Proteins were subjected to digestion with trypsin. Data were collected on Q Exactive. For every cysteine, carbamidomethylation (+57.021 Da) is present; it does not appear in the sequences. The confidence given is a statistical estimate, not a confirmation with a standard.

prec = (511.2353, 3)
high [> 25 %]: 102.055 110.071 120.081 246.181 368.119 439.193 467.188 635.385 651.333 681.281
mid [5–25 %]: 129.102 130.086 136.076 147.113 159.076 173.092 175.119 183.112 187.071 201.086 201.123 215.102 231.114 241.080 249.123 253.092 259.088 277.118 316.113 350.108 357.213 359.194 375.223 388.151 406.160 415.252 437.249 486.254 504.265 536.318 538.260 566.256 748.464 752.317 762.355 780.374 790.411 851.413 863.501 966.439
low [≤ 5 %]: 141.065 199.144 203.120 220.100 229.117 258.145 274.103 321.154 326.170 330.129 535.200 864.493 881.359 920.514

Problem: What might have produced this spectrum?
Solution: HDDVVDAEFEEVK
Match confidence: 99%

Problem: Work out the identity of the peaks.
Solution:
imm E: 102.06
imm H: 110.07
imm F: 120.08
y1-H2O: 129.10
y1-NH3: 130.09
y1: 147.11
int(DA-CO): 159.08
int(AE-CO): 173.09
int(DA): 187.07
int(VV): 199.14
int(AE): 201.09
int(EV-CO): 201.12
int(DV): 215.10
int(EV): 229.12
y2: 246.18
int(EF-CO): 249.12
b2: 253.09
int(EF): 277.12
int(DAE): 316.11
y5++: 326.17
int(DDV): 330.13
b3-H2O: 350.11
y3-H2O: 357.21
b3: 368.12
y3: 375.22
int(EFE-H2O): 388.15
int(EFE): 406.16
a4: 439.19
b4: 467.19
y4-H2O: 486.25
y4: 504.27
int(EFEE): 535.20
a5: 538.26
b5: 566.26
y5: 651.33
b6: 681.28
b7: 752.32
y6: 780.37
y7: 851.41
b8: 881.36
y8: 966.44

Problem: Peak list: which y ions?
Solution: y1, y2, y3, y4, y5, y6, y7 and y8.

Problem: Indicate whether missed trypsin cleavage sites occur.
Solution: The peptide contains none.

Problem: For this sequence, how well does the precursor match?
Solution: Against the calculated m/z of 511.2352, the error is +0.2 ppm.

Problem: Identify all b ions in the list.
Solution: b2, b3, b4, b5, b6, b7 and b8.